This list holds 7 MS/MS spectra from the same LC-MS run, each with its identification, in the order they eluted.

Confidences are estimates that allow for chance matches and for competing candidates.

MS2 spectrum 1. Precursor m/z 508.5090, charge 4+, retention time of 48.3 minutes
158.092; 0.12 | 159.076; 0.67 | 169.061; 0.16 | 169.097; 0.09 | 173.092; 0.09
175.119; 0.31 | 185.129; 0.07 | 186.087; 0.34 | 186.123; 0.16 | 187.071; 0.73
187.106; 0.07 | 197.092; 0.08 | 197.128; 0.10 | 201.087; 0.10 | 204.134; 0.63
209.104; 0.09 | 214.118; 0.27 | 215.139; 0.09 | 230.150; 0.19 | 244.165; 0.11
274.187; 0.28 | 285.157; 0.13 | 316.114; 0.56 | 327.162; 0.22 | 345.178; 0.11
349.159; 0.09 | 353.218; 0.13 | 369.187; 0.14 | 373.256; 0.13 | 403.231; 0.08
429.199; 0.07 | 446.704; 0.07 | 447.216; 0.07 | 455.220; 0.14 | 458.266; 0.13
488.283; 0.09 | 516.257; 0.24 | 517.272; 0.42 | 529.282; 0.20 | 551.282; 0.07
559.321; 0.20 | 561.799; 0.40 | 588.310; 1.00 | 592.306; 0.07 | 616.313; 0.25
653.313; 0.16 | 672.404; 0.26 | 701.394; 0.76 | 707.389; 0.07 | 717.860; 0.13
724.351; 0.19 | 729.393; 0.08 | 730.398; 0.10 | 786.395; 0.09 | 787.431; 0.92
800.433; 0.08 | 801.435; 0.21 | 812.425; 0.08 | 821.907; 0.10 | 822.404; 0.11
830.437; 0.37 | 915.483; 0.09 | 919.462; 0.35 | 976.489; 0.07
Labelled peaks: y2 = 204.134, y5 = 447.216, y11^2+ = 561.799, y16^3+ = 592.306, b2 = 186.087, b8^2+ = 455.220, y2-H2O = 186.123, y2-NH3 = 187.106, b2-NH3 = 169.061, b8-NH3^2+ = 446.704, a2 = 158.092
Putative peptide: ANAHFRPDPDRPPLGADGK [0.90]
Matched intensity: 16%
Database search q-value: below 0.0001
From protein: Sarcosine oxidase, alpha subunit family (SPO2345, Q5LQY7)
Position in protein: 436-454
Order taken from the database: A1-N2, H4-D8, P9-L14, G15-D17, G18-K19
Looks chimeric with: VNAISPGPMK (2+, m/z 507.28): b2 = 214.118, b3 = 285.157, y5 = 529.282, y6 = 616.313, y7 = 729.393, y8 = 800.433

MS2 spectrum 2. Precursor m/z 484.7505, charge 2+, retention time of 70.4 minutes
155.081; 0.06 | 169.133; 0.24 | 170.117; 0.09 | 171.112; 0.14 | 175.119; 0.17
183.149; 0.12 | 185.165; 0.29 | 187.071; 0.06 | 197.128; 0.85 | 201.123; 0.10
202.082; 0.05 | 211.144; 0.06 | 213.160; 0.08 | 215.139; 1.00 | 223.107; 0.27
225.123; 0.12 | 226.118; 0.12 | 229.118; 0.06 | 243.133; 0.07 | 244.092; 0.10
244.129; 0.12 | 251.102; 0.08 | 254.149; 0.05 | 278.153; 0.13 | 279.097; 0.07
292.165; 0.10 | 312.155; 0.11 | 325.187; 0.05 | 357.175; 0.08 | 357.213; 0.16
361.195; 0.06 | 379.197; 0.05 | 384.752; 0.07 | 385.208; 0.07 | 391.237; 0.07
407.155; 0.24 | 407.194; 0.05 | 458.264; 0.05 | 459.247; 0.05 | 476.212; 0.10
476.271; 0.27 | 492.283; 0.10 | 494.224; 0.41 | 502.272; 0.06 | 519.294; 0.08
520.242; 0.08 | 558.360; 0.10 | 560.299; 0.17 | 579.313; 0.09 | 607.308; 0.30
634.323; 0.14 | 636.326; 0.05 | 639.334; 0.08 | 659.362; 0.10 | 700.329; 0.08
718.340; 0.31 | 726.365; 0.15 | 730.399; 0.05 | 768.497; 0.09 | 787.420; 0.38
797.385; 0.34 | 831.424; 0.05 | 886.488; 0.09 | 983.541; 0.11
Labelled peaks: y4 = 476.271, y5 = 639.334, y6 = 726.365, b2 = 243.133, y4-H2O = 458.264, y4-NH3 = 459.247, b2-H2O = 225.123, b3-H2O = 312.155, b6-H2O = 718.340, b7-H2O = 831.424, a2 = 215.139, int. KDL = 357.213, int. SYK = 379.197, int. YKD = 407.194, int. ISYK = 492.283, int. SYKD = 494.224
Putative peptide: EISYKDLT [0.90]
Matched intensity: 32%
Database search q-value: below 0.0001
From protein: 2-isopropylmalate synthase (leuA, Q5LWC0)
Position in protein: 517-524
Order taken from the database: E1-I2, K5-T8

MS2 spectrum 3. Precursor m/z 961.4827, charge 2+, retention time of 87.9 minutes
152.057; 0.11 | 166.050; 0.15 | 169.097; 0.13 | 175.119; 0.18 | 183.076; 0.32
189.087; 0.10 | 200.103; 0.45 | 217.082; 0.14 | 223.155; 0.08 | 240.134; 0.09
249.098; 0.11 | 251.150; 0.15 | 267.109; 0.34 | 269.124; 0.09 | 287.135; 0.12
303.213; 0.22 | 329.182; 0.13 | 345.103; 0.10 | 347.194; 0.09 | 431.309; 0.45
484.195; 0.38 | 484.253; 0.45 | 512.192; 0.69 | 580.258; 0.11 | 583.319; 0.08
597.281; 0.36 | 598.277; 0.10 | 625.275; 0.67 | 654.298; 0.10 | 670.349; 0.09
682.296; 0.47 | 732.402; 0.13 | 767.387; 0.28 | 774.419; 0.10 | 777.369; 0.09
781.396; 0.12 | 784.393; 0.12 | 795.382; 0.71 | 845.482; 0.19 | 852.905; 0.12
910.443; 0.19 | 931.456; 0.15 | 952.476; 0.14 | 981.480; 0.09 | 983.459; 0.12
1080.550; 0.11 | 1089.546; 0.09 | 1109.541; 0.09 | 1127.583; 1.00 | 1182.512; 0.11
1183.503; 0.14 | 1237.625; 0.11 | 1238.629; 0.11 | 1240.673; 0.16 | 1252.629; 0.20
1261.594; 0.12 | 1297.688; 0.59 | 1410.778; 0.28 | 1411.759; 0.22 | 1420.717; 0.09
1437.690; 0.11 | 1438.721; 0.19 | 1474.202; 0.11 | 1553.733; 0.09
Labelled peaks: y3 = 347.194, y4 = 484.253, y5 = 583.319, y6 = 670.349, y7 = 784.393, y8 = 931.456, y10 = 1127.583, y11 = 1240.673, y12 = 1297.688, y13 = 1410.778, y14^2+ = 774.419, b5 = 512.192, b6 = 625.275, b7 = 682.296, b8 = 795.382, b12 = 1252.629, b14 = 1438.721, b16^2+ = 852.905, y3-H2O = 329.182, b8-H2O = 777.369, b14-H2O = 1420.717, a5 = 484.195, a6 = 597.281, a7 = 654.298, a8 = 767.387, p-H2O^2+ = 952.476, int. HL-CO = 223.155, int. EH-H2O = 249.098, int. HL = 251.150, int. EH = 267.109
Putative peptide: GGMEHLGLPVFNSVHEAK [0.99]
Matched intensity: 62%
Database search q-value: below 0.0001
From protein: Succinate--CoA ligase [ADP-forming] subunit alpha (sucD, Q5LXC5)
Position in protein: 44-61
Order taken from the database: G1-E4, P9-V10, A17-K18

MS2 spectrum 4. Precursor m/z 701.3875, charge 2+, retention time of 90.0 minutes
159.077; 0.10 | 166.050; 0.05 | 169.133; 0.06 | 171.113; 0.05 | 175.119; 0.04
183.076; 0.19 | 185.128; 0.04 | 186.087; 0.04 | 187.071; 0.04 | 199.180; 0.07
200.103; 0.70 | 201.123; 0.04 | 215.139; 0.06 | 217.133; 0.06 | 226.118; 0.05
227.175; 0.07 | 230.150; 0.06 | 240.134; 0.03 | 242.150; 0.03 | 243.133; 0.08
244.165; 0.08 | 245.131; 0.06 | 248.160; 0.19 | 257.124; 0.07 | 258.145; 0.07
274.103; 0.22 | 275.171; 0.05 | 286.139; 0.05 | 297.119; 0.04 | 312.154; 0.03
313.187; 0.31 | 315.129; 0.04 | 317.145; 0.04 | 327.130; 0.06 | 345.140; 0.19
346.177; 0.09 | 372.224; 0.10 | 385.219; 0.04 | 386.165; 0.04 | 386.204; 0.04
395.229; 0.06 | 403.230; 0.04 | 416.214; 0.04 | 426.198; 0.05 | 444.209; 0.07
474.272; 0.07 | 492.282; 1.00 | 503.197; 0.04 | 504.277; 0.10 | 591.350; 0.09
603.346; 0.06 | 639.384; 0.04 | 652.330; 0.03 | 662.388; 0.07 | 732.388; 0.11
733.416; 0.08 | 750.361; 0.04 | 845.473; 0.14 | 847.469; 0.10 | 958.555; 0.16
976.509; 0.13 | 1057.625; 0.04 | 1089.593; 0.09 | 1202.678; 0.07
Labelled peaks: y2 = 248.160, y3 = 395.229, y4 = 492.282, y5 = 591.350, y6 = 662.388, y8 = 847.469, y9 = 976.509, y10 = 1089.593, y11 = 1202.678, b2 = 200.103, b3 = 313.187, y2-H2O = 230.150, y4-H2O = 474.272, b2-NH3 = 183.076, b6-NH3 = 652.330, int. AV = 171.113, int. NA = 186.087, int. LL-CO = 199.180, int. LE-CO = 215.139, int. LL = 227.175, int. QL = 242.150, int. LE = 243.133, int. NAA = 257.124, int. ENA-H2O = 297.119, int. ENA = 315.129, int. PFT = 346.177, int. ENAA = 386.165
Putative peptide: AQLLENAAVPFTK [0.99]
Matched intensity: 60%
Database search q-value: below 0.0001
From protein: Nucleoside triphosphate pyrophosphatase (SPO3892, Q5LLN0)
Position in protein: 15-27
Order taken from the database: A1-Q2, N6-A7, T12-K13

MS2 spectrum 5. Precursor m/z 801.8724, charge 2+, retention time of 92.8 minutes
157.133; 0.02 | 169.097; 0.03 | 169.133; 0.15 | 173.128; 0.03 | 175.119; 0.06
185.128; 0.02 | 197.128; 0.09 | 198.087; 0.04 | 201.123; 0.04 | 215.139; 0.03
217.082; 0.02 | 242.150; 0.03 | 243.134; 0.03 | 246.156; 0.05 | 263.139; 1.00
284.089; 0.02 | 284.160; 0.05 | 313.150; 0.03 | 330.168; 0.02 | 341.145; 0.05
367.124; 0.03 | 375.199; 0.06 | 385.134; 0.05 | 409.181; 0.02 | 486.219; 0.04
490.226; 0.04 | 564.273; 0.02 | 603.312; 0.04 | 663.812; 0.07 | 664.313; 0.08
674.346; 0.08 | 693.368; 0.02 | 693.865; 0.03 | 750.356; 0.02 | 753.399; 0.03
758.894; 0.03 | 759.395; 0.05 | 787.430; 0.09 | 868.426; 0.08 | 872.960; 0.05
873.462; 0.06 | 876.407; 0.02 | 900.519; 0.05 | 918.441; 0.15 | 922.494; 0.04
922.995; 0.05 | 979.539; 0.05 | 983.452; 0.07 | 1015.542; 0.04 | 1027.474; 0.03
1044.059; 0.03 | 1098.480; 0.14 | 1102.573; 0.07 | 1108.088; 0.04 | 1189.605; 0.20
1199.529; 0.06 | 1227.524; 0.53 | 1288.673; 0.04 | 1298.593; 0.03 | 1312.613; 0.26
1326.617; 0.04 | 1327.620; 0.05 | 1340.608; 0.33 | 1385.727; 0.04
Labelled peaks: y2 = 263.139, b9 = 753.399, b10 = 868.426, b11 = 983.452, b12 = 1098.480, b13 = 1227.524, b14 = 1340.608, a13 = 1199.529, a14 = 1312.613, int. PA = 169.097, int. EI-CO = 215.139, int. EI = 243.134, int. GPAS = 313.150
Putative peptide: GRGPASGGIDDDEIPF [0.90]
Matched intensity: 51%
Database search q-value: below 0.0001
From protein: Single-stranded DNA-binding protein (ssb, Q5LSX7)
Position in protein: 165-180
Order taken from the database: G1-I9, P15-F16
Looks chimeric with: EGDTLSLEIDPSSHPAWTGGSSR (3+, m/z 800.37): y1 = 175.119, y6 = 564.273, y7 = 750.356, y9 = 918.441, y13 = 1326.617

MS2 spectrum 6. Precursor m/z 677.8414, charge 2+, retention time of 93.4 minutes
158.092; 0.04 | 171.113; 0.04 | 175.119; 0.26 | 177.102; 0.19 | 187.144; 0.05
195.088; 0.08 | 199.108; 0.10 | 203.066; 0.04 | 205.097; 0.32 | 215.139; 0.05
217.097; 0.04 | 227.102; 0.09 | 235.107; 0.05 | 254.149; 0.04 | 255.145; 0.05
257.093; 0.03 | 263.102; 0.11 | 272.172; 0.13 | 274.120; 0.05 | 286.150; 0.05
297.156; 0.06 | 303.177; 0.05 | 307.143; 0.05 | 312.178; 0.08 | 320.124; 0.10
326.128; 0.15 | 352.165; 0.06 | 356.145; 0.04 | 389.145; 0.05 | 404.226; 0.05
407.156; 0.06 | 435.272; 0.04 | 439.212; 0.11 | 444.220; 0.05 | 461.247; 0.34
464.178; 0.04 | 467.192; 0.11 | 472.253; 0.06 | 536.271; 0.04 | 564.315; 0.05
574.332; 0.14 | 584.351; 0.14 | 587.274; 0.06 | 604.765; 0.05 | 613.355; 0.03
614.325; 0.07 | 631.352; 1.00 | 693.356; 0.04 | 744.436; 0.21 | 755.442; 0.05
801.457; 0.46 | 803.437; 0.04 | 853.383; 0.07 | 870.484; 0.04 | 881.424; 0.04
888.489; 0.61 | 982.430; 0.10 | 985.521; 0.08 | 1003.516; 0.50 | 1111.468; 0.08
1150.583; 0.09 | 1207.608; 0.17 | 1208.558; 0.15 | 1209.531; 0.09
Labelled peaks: y1 = 175.119, y2 = 303.177, y3 = 404.226, y4 = 461.247, y5 = 574.332, y6 = 631.352, y7 = 744.436, y8 = 801.457, y9 = 888.489, y10 = 1003.516, y11 = 1150.583, y12 = 1207.608, b2 = 205.097, b3 = 352.165, b4 = 467.192, y1-NH3 = 158.092, y2-NH3 = 286.150, y4-NH3 = 444.220, y6-NH3 = 614.325, y9-H2O = 870.484, a2 = 177.102, int. GI = 171.113, int. DS = 203.066, int. FD-CO = 235.107, int. FD = 263.102, int. GFD = 320.124, int. GFDS = 407.156
Putative peptide: FGFDSGIGLGTQR [0.99]
Matched intensity: 67%
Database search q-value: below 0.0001
From protein: BNR/Asp-box repeat domain protein (SPO2210, Q5LRB9)
Position in protein: 606-618
Order taken from the database: none

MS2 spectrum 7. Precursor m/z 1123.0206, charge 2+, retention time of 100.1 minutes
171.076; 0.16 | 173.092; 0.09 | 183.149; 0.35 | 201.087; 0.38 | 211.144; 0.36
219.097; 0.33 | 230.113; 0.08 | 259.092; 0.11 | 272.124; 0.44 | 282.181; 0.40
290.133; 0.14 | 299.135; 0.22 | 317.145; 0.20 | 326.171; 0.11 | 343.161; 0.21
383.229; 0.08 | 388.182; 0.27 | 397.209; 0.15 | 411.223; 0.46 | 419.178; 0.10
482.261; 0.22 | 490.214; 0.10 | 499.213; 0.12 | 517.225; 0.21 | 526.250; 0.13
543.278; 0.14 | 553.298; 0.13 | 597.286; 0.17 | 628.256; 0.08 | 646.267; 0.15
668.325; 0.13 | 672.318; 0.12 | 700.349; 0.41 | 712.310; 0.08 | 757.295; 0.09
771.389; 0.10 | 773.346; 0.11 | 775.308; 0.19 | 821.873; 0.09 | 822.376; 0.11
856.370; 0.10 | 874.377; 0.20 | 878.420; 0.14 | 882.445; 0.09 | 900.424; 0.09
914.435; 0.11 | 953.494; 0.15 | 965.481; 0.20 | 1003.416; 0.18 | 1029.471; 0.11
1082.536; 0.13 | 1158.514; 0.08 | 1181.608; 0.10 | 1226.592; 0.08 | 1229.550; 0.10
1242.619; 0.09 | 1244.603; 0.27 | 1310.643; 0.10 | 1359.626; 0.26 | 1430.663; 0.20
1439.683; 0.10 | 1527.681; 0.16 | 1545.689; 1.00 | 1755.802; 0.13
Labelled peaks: y2 = 219.097, y3 = 290.133, y4 = 419.178, y5 = 490.214, y7 = 700.349, y12 = 1242.619, b3 = 317.145, b4 = 388.182, b5 = 517.225, b6 = 646.267, b7 = 775.308, b8 = 874.377, b9 = 1003.416, b11 = 1244.603, b12 = 1359.626, b13 = 1430.663, b14 = 1545.689, b14^2+ = 773.346, b15^2+ = 821.873, b16^2+ = 878.420, y2-H2O = 201.087, y3-H2O = 272.124, b2-H2O = 171.076, b3-H2O = 299.135, b5-H2O = 499.213, b6-H2O = 628.256, b7-H2O = 757.295, b8-H2O = 856.370, b11-H2O = 1226.592, b14-H2O = 1527.681, int. PL-CO = 183.149, int. PL = 211.144, int. TQ = 230.113, int. EE = 259.092, int. PLA = 282.181, int. DPL = 326.171, int. AEAA = 343.161, int. ADPL = 397.209, int. PLAE = 411.223, int. PLAEA = 482.261, int. PLAEAA = 553.298, b15^2+ isotope = 822.376
Putative peptide: STQAEEEVEKLDADPLAEAAE [0.99]
Matched intensity: 78%
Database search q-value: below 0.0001
From protein: DNA-binding protein HU, putative (SPO2612, Q5LQ84)
Position in protein: 144-164
Order taken from the database: S1-Q3, K10-L11, A20-E21

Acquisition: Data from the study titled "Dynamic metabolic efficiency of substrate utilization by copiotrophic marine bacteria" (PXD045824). Species in the dataset: Alteromonas macleodii and Ruegeria pomeroyi DSS-3. The sample: strain: DSS-3; material: cells; medium: glucose + acetate. Proteolysis: trypsin. MS/MS acquired on Orbitrap Fusion.